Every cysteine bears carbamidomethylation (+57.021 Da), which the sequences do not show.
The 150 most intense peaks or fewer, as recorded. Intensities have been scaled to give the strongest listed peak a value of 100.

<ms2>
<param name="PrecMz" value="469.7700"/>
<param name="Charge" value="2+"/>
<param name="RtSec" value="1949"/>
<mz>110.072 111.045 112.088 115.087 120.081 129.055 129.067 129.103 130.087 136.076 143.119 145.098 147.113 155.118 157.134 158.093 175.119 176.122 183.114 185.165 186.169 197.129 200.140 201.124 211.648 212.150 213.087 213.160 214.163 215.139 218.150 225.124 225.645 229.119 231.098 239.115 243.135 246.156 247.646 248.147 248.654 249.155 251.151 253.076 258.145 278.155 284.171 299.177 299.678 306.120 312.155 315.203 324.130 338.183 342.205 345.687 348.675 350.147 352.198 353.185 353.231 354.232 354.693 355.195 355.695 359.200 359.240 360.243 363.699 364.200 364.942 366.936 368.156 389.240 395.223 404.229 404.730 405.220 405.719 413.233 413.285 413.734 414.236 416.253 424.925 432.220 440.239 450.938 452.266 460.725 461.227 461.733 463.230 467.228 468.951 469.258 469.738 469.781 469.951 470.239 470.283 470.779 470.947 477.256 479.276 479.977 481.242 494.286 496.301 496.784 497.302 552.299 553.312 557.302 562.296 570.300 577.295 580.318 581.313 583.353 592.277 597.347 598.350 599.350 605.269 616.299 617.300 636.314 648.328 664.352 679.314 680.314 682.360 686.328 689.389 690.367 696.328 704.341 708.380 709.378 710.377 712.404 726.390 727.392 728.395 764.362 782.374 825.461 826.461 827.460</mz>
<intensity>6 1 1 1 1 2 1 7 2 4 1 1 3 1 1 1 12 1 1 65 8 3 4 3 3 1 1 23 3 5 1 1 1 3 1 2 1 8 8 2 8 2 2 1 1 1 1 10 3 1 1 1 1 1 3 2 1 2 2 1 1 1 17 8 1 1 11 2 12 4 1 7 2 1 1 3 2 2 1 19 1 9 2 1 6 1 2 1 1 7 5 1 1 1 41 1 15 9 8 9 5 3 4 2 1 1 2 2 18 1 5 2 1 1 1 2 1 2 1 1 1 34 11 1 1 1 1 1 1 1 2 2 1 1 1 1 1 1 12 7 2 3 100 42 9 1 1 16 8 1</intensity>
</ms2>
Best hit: LVETHLAR (confidence 0.90)
Precursor error: -9.7 ppm
Explained intensity: 69%
From protein: Amyloid beta precursor like protein 2 (APLP2, Q06481)
Species: Homo sapiens
Measured neutral mass: 937.525 Da
Matched peaks:
110.072  imm. H
112.088  imm. R-NH3
158.093  y1-NH3+
175.119  y1+
176.122  y1+ M+1
185.165  a2+
186.169  a2+ M+1
201.124  int(VE-CO)
213.087  int(ET-H2O)
213.160  b2+
214.163  b2+ M+1
229.119  int(VE)
231.098  int(ET)
239.115  int(TH)
246.156  y2+
248.654  y4++
249.155  y4++ M+1
251.151  int(HL)
299.177  y5++
299.678  y5++ M+1
342.205  b3+
350.147  int(ETH-H2O)
352.198  int(THL)
354.693  y6-H2O++
355.195  y6-H2O++ M+1
355.695  y6-H2O++ M+2
359.240  y3+
360.243  y3+ M+1
363.699  y6++
364.200  y6++ M+1
368.156  int(ETH)
404.229  y7-H2O++
404.730  y7-H2O++ M+1
413.233  y7++
413.734  y7++ M+1
414.236  y7++ M+2
467.228  int(VETH)
479.276  y4-NH3+
481.242  int(ETHL)
496.301  y4+
497.302  y4+ M+1
562.296  b5-H2O+
597.347  y5+
598.350  y5+ M+1
599.350  y5+ M+2
708.380  y6-H2O+
709.378  y6-H2O+ M+1
710.377  y6-H2O+ M+2
726.390  y6+
727.392  y6+ M+1
728.395  y6+ M+2
825.461  y7+
826.461  y7+ M+1
827.460  y7+ M+2

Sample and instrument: Source organism: Homo sapiens. Method used for fragmentation: HCD.